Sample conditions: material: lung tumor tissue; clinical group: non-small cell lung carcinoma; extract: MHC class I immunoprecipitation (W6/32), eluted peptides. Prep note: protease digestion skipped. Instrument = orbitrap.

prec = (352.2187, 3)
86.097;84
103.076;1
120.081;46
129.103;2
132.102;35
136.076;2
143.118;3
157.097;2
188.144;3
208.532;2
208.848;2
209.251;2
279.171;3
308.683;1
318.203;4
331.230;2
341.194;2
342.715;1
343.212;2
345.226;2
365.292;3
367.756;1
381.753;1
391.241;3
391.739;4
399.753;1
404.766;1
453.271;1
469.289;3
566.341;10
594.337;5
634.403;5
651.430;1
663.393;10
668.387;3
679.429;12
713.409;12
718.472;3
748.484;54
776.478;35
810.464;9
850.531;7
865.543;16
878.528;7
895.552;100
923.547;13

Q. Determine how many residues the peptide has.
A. It contains 9 residues.

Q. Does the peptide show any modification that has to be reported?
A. None to report.

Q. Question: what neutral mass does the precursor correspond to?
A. 1053.634 Da, found by subtracting 1.00728 from the m/z and multiplying the difference by 3.

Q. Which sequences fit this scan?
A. SPRKPPLFL
Probability correct: 99%

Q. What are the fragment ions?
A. y1 (132.102); y2 (279.171); b3 (341.194); b4 (469.289); b5 (566.341); b6 (663.393); b7 (776.478); b8 (923.547); b8-H2O++ (453.271); a2 (157.097); a7 (748.484); a8 (895.552); L/I immonium (86.097); F immonium (120.081)

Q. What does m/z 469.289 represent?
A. You are looking at b4 at m/z 469.289, which corresponds to the first 4 residues (SPRK), charge 1+.

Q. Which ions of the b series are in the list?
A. b3, b4, b5, b6, b7 and b8.